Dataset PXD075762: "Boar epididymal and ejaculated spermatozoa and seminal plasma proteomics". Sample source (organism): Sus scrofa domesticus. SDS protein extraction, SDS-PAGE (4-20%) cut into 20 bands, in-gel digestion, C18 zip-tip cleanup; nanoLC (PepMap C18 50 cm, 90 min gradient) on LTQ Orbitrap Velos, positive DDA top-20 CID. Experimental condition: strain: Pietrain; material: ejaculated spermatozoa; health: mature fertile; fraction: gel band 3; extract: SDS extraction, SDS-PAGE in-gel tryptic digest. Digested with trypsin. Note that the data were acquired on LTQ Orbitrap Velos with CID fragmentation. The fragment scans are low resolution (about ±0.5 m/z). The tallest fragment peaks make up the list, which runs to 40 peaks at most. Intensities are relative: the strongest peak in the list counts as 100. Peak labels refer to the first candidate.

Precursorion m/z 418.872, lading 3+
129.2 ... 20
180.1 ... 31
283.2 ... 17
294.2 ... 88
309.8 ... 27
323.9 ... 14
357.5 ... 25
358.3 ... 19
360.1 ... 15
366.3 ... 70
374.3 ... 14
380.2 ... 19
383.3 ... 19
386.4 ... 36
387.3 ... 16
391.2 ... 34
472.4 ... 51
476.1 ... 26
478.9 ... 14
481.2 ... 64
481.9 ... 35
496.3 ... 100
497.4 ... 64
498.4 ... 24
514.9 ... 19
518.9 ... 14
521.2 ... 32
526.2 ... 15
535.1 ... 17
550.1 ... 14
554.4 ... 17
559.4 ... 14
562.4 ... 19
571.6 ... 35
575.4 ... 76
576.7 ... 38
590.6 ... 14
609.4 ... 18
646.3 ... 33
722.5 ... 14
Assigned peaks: 129.2 [y1-18], 294.2 [y2], 323.9 [b5^2+], 357.5 [b3], 380.2 [b6^2+], 472.4 [b8-18^2+], 481.2 [b8^2+], 496.3 [y4], 562.4 [y9-18^2+], 571.6 [y9^2+], 609.4 [y5], 646.3 [b5]
Candidate peptides:
#1 LKDEC(+57.02)LSDFK - 99%
Modified residues: carbamidomethylation on C5 | Elemental formula: C54H87N13O19S | Cleavages seen: 5 of 9 | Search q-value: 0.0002 | Observed mass: 1253.594 Da